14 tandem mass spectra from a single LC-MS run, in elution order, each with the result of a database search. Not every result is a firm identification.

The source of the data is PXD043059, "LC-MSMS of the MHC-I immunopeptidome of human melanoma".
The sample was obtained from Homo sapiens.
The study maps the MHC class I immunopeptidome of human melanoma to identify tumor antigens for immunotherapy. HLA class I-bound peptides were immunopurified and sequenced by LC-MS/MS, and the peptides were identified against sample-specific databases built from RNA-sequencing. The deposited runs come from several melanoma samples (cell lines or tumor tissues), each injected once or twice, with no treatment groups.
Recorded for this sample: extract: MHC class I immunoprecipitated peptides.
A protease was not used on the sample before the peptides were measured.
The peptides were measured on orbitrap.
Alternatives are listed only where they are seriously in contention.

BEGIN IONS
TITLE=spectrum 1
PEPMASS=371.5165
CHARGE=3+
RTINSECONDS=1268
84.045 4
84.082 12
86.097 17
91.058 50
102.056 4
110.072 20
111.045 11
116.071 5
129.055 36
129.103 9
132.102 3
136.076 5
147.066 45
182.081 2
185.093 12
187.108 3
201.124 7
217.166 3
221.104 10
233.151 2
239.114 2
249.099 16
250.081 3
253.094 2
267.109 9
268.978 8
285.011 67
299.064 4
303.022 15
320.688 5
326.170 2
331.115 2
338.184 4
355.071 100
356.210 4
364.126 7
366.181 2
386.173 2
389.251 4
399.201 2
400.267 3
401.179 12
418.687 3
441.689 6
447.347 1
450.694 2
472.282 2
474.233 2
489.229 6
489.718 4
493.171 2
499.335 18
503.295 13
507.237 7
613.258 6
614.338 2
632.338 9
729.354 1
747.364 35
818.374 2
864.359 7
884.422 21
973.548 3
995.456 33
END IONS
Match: VEHDENRTI
Estimated probability: 0.99
Could also be: -
Modifications: none; Chemical formula: C45H73N15O18; Error: +1.7 ppm; Observed mass: 1111.528 Da
Ion assignments:
mz,ion
132.102,y1
233.151,y2
389.251,y3
503.295,y4
632.338,y5
747.364,y6
884.422,y7
507.237,y8 2+
366.181,b3
729.354,y6-H2O
995.456,y8-H2O
201.124,a2
338.184,a3
84.045,imm(E-H2O)
86.097,imm(L/I)
102.056,imm(E)
110.072,imm(H)

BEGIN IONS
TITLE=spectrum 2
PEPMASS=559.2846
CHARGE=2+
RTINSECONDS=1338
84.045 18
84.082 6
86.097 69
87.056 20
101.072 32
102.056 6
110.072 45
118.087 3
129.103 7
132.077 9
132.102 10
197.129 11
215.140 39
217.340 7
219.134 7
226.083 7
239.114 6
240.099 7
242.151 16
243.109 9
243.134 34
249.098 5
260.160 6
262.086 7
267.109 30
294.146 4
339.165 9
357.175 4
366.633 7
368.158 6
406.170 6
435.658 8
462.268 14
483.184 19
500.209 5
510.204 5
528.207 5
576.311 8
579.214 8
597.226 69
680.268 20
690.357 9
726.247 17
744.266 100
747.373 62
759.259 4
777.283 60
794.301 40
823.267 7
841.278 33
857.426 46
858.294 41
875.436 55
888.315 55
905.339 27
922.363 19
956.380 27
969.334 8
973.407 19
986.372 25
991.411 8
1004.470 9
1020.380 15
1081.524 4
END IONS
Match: LEQGNNSRTV
Estimated probability: 0.99
Could also be: -
Modifications: none; Chemical formula: C44H76N16O18; Error: +2.1 ppm; Observed mass: 1116.555 Da
Ion assignments:
mz,ion
118.087,y1
219.134,y2
462.268,y4
576.311,y5
690.357,y6
747.373,y7
875.436,y8
1004.470,y9
243.134,b2
857.426,y8-H2O
215.140,a2
84.045,imm(E-H2O)
86.097,imm(L/I)
87.056,imm(N)
101.072,imm(Q)
102.056,imm(E)
Further peaks fit a co-eluting peptide: HETDNM[Oxidation]NQI (2+), giving y1 132.102, y2 260.160, b2 267.109, b3 368.158, b4 483.184, b5 597.226, b6 744.266, b8 986.372

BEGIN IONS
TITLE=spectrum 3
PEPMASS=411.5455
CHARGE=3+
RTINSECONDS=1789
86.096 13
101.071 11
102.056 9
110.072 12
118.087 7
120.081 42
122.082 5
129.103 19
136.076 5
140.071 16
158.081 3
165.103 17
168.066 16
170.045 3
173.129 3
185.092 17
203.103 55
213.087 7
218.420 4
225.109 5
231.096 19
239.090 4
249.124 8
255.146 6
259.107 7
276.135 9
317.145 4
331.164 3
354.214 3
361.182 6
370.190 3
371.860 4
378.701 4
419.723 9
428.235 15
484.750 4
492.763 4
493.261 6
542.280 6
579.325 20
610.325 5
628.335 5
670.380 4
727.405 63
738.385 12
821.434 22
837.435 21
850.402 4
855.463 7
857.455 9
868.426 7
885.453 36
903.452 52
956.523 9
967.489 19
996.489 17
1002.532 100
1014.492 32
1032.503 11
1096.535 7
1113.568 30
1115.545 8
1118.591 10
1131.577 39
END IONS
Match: TEFQGKRMHV
Estimated probability: 0.99
Could also be: -
Modifications: none; Chemical formula: C53H85N17O15S; Error: +1.2 ppm; Observed mass: 1231.615 Da
Ion assignments:
mz,ion
118.087,y1
255.146,y2
670.380,y5
727.405,y6
855.463,y7
428.235,y7 2+
1002.532,y8
1131.577,y9
231.096,b2
1115.545,b9
419.723,y7-NH3 2+
493.261,y8-NH3 2+
1113.568,y9-H2O
213.087,b2-H2O
203.103,a2
276.135,int. FQ
101.071,imm(Q)
102.056,imm(E)
110.072,imm(H)
120.081,imm(F)

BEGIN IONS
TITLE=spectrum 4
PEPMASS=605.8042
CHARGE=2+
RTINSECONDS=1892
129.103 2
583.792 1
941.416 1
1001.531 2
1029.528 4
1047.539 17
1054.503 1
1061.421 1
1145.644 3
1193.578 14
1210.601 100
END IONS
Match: RLTQMRNEY
Estimated probability: 0.90
Could also be: -
Modifications: none; Chemical formula: C50H83N17O16S; Error: +1.2 ppm; Observed mass: 1209.594 Da
Ion assignments:
mz,ion
941.416,y7
1054.503,y8
1029.528,b8
1001.531,a8
1210.601,p

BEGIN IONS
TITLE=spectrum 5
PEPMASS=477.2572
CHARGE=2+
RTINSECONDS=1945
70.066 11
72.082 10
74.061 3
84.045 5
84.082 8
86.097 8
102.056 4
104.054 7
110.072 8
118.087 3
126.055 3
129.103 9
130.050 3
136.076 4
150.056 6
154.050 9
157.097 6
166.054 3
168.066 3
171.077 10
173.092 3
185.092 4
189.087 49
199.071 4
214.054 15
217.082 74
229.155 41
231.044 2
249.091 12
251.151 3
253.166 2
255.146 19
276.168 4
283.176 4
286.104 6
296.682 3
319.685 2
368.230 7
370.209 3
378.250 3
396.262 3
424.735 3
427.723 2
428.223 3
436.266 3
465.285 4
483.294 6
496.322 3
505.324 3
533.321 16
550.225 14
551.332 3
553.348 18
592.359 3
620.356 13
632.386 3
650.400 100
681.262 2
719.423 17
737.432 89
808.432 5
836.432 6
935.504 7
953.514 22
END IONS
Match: SESPGKLHV
Estimated probability: 0.99
Could also be: -
Modifications: none; Chemical formula: C41H68N12O14; Error: +2.1 ppm; Observed mass: 952.500 Da
Ion assignments:
mz,ion
118.087,y1
255.146,y2
368.230,y3
496.322,y4
553.348,y5
650.400,y6
737.432,y7
217.082,b2
836.432,b8
719.423,y7-H2O
424.735,y8-H2O 2+
199.071,b2-H2O
286.104,b3-H2O
189.087,a2
808.432,a8
157.097,int. SP-CO
185.092,int. SP
251.151,int. LH
283.176,int. PGK
370.209,int. SPGK
396.262,int. PGKL
436.266,int. GKLH
533.321,int. PGKLH
70.066,imm(P)
72.082,imm(V)
84.045,imm(E-H2O)
84.082,imm(K-NH3)
86.097,imm(L/I)
102.056,imm(E)
110.072,imm(H)

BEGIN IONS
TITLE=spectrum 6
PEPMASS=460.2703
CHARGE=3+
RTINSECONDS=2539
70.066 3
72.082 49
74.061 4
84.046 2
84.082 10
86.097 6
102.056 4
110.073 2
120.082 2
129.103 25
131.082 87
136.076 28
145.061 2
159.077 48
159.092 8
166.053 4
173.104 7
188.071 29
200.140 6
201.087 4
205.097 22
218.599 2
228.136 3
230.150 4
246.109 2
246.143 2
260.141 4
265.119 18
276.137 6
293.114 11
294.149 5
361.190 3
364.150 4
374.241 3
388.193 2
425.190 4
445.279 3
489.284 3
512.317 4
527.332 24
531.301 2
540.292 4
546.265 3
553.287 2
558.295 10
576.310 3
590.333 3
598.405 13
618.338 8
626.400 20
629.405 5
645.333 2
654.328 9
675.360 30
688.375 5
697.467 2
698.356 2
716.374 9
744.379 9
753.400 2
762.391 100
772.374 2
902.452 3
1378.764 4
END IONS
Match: RILSGVVTKMKM[Oxidation]
Estimated probability: 0.98
Could also be: -
Modifications: oxidation on M12; Chemical formula: C59H111N17O16S2; Error: +4.0 ppm; Observed mass: 1377.789 Da
Ion assignments:
mz,ion
166.053,y1
294.149,y2
425.190,y3
553.287,y4
654.328,y5
753.400,y6
527.332,b5
626.400,b6
102.056,y1-CH4SO
230.150,y2-CH4SO
361.190,y3-CH4SO
489.284,y4-CH4SO
590.333,y5-CH4SO
598.405,a6
72.082,imm(V)
74.061,imm(T)
84.082,imm(K-NH3)
86.097,imm(L/I)
Further peaks fit a co-eluting peptide: SASGSRVAW (2+), giving b2 159.077, y1 205.097, b3 246.109, y2 276.137, b6 546.265, y5 618.338, b7 645.333, y6 675.360, b8 716.374, y7 762.391

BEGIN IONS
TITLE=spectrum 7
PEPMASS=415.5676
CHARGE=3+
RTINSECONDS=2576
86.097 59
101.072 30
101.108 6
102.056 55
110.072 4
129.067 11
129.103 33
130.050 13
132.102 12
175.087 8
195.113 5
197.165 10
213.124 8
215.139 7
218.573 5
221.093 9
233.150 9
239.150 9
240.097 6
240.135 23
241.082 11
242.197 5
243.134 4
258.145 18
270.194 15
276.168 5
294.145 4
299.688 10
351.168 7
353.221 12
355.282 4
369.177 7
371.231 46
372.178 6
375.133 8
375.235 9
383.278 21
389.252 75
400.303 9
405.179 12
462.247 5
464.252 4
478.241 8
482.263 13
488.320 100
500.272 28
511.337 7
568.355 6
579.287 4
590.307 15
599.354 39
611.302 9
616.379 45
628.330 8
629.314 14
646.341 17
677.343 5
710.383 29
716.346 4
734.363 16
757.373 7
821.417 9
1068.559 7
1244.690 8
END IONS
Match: KELEEQVRTI
Estimated probability: 0.99
Could also be: -
Modifications: none; Chemical formula: C53H93N15O19; Error: +3.0 ppm; Observed mass: 1243.681 Da
Ion assignments:
mz,ion
132.102,y1
233.150,y2
389.252,y3
488.320,y4
616.379,y5
258.145,b2
371.231,b3
500.272,b4
629.314,b5
757.373,b6
215.139,y2-H2O
599.354,y5-NH3
299.688,y5-H2O 2+
240.135,b2-H2O
353.221,b3-H2O
482.263,b4-H2O
611.302,b5-H2O
101.108,a1
1244.690,p
243.134,int. EL
372.178,int. ELE
86.097,imm(L/I)
101.072,imm(Q)
102.056,imm(E)

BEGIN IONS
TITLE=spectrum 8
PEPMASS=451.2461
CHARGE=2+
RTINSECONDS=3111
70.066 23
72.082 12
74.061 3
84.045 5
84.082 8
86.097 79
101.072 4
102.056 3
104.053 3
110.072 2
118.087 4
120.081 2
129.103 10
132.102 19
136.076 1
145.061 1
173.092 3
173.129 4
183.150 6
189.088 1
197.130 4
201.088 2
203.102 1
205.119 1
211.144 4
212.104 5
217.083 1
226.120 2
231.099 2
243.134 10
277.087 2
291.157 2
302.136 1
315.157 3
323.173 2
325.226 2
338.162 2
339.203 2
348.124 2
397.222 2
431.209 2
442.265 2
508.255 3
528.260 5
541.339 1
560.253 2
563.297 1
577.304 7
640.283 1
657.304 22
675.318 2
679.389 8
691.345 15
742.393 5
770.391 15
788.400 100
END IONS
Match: unidentified
Observed mass: 900.478 Da

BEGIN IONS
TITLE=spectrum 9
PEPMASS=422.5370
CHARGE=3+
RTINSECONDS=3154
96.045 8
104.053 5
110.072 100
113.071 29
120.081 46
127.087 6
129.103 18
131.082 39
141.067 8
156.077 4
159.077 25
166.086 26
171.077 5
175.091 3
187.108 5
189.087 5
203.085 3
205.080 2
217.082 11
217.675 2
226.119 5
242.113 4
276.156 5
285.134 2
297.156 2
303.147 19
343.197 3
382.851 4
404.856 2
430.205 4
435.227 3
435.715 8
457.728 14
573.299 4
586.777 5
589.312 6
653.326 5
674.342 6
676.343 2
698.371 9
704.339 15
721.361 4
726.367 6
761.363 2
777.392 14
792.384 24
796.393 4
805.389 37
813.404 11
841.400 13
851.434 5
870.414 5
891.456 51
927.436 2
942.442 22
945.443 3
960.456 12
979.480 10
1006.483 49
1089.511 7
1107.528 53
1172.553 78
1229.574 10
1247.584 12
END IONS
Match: GTTDVTRTMHF
Estimated probability: 0.99
Could also be: -
Modifications: none; Chemical formula: C53H84N16O18S; Error: +1.7 ppm; Observed mass: 1264.589 Da
Ion assignments:
mz,ion
166.086,y1
303.147,y2
792.384,y6
891.456,y7
1006.483,y8
1107.528,y9
159.077,b2
285.134,y2-H2O
1089.511,y9-H2O
141.067,b2-H2O
242.113,b3-H2O
945.443,b9-H2O
131.082,a2
189.087,int. TD-CO
217.082,int. TD
104.053,imm(M)
110.072,imm(H)
120.081,imm(F)

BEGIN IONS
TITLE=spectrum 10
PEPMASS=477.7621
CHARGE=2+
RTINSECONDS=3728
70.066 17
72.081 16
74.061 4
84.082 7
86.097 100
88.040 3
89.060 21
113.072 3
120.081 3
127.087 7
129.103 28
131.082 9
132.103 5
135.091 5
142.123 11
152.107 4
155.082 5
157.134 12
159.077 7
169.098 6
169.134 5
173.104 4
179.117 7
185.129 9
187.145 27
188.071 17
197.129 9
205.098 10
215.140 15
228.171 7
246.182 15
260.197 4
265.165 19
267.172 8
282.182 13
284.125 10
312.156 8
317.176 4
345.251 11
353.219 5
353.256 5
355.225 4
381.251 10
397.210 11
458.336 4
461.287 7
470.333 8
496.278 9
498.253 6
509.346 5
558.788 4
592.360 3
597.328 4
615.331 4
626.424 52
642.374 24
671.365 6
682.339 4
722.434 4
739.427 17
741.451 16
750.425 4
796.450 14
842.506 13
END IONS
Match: GTGPPRALW
Estimated probability: 0.98
Could also be: -
Modifications: none; Chemical formula: C44H67N13O11; Error: +1.4 ppm; Observed mass: 953.510 Da
Ion assignments:
mz,ion
205.098,y1
642.374,y5
739.427,y6
796.450,y7
159.077,b2
750.425,b8
131.082,a2
722.434,a8
70.066,imm(P)
74.061,imm(T)
86.097,imm(L/I)
Further peaks fit a co-eluting peptide: LTDPAIVKV (2+), giving b2 215.140, y2 246.182, y3 345.251, y4 458.336, b5 498.253, y6 626.424, y7 741.451, y8 842.506

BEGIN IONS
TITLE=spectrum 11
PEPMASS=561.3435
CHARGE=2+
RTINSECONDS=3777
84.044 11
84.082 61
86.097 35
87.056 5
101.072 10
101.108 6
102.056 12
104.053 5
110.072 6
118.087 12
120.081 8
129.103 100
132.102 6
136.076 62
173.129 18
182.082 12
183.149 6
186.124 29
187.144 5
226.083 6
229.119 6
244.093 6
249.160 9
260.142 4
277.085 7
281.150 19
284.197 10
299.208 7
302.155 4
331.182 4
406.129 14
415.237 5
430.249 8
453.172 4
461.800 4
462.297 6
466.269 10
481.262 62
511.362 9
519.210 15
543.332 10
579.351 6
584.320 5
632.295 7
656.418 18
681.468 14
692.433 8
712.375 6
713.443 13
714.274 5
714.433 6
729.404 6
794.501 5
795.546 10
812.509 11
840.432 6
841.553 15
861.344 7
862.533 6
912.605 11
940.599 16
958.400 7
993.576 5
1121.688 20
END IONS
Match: KMAVLLGKVY
Estimated probability: 0.99
Could also be: -
Modifications: none; Chemical formula: C53H92N12O12S; Error: +4.1 ppm; Observed mass: 1120.672 Da
Ion assignments:
mz,ion
182.082,y1
281.150,y2
466.269,y4
579.351,y5
692.433,y6
862.533,y8
993.576,y9
260.142,b2
331.182,b3
430.249,b4
543.332,b5
656.418,b6
713.443,b7
940.599,b9
461.800,b9-H2O 2+
462.297,b9-NH3 2+
101.108,a1
912.605,a9
284.197,int. AVL
299.208,int. LGK
302.155,int. MAV
415.237,int. MAVL
84.082,imm(K-NH3)
86.097,imm(L/I)
104.053,imm(M)
136.076,imm(Y)

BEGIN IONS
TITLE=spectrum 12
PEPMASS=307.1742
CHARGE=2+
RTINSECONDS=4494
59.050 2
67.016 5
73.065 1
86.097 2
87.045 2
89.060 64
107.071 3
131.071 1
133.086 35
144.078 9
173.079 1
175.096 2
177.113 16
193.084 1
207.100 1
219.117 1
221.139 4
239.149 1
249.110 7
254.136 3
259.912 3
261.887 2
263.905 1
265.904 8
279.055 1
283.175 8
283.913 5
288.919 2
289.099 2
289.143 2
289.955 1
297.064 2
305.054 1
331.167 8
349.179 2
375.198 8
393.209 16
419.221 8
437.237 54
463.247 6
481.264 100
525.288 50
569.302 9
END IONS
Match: none found
Observed mass: 612.334 Da

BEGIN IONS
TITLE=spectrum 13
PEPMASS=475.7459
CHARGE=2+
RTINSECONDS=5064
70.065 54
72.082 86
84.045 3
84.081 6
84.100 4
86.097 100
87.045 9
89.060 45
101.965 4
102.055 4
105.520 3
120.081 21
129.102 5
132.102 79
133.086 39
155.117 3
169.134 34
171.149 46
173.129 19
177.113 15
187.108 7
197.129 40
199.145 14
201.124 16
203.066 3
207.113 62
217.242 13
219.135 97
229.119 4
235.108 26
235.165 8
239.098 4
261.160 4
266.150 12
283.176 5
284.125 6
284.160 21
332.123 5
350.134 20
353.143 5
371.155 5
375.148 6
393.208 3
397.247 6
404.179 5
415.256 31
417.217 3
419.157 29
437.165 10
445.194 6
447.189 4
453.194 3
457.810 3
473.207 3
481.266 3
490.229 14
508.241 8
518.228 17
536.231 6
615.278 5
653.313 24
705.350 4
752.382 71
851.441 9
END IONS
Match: SFDSVPVSL
Estimated probability: 0.95
Could also be: -
Modifications: none; Chemical formula: C43H67N9O15; Error: +1.7 ppm; Observed mass: 949.477 Da
Ion assignments:
mz,ion
132.102,y1
219.135,y2
415.256,y4
235.108,b2
350.134,b3
437.165,b4
536.231,b5
201.124,y2-H2O
397.247,y4-H2O
332.123,b3-H2O
419.157,b4-H2O
518.228,b5-H2O
615.278,b6-H2O
207.113,a2
508.241,a5
169.134,int. VP-CO
187.108,int. SV
197.129,int. VP
203.066,int. DS
266.150,int. SVP-H2O
284.160,int. SVP
70.065,imm(P)
72.082,imm(V)
86.097,imm(L/I)
120.081,imm(F)

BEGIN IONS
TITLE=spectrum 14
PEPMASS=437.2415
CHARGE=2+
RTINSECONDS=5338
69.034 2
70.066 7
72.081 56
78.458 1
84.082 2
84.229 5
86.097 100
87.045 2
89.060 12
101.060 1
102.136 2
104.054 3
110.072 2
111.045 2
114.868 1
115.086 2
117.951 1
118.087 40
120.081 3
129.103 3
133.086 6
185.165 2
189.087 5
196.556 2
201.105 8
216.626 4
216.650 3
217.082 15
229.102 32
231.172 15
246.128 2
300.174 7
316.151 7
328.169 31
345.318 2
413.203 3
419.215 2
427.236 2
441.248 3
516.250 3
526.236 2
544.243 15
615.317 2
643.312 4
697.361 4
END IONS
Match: SEVPMVLV
Estimated probability: 0.95
Could also be: -
Modifications: none; Chemical formula: C39H68N8O12S; Error: +0.8 ppm; Observed mass: 872.468 Da
Ion assignments:
mz,ion
118.087,y1
231.172,y2
217.082,b2
316.151,b3
413.203,b4
544.243,b5
643.312,b6
526.236,b5-H2O
189.087,a2
516.250,a5
615.317,a6
201.105,int. PM-CO
229.102,int. PM
328.169,int. VPM
427.236,int. VPMV
70.066,imm(P)
72.081,imm(V)
86.097,imm(L/I)
104.054,imm(M)